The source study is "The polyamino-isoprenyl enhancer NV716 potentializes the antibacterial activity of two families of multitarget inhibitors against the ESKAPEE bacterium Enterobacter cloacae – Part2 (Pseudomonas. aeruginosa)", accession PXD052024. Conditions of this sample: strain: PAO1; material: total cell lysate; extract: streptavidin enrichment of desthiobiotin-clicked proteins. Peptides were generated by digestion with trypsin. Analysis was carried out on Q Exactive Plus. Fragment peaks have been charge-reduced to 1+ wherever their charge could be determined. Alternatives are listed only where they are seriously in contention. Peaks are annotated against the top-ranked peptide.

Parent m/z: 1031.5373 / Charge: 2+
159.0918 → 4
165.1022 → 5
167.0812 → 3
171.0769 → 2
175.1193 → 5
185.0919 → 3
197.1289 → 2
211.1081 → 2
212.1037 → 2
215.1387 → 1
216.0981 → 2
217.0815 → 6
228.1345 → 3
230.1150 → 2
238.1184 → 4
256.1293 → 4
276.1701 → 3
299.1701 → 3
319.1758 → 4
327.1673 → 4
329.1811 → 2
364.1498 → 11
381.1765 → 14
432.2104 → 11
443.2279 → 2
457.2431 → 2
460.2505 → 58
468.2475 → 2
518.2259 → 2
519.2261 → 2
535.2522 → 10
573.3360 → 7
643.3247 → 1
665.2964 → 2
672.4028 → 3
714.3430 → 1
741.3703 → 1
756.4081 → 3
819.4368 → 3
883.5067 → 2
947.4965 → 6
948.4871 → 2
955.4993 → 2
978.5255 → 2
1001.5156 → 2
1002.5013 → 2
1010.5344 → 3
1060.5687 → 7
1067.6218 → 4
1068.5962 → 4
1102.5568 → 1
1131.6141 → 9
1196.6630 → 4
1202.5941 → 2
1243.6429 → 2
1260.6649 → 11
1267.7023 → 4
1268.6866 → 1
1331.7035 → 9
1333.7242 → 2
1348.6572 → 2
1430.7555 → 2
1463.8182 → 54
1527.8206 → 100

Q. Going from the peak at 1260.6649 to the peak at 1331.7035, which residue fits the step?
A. With a residue mass of 71.0371, alanine (A) matches the gap of 71.0386.

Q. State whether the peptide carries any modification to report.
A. Yes, namely carbamylation on K4 and oxidation on M12.

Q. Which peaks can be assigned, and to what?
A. 175.1193 [y1], 276.1701 [y2], 460.2505 [y4], 573.3360 [y5], 672.4028 [y6], 819.4368 [y7], 947.4965 [y8], 1060.5687 [y9], 1131.6141 [y10], 1260.6649 [y11], 1331.7035 [y12], 1430.7555 [y13], 1527.8206 [y14], 217.0815 [b2], 364.1498 [b3], 535.2522 [b4], 1002.5013 [b9], 1243.6429 [b11], 443.2279 [y4-NH3], 1067.6218 [y10-CH4SO], 1196.6630 [y11-CH4SO], 1267.7023 [y12-CH4SO], 1463.8182 [y14-CH4SO], 518.2259 [b4-NH3], 714.3430 [b6-NH3], 167.0812 [PS-H2O internal], 185.0919 [PS internal], 197.1289 [PV internal], 319.1758 [FK[Carbamyl] internal], 468.2475 [PVAEA internal]

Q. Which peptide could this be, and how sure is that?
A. TDFK[Carbamyl]PVAEALQM[Oxidation]VLPSTR - 90%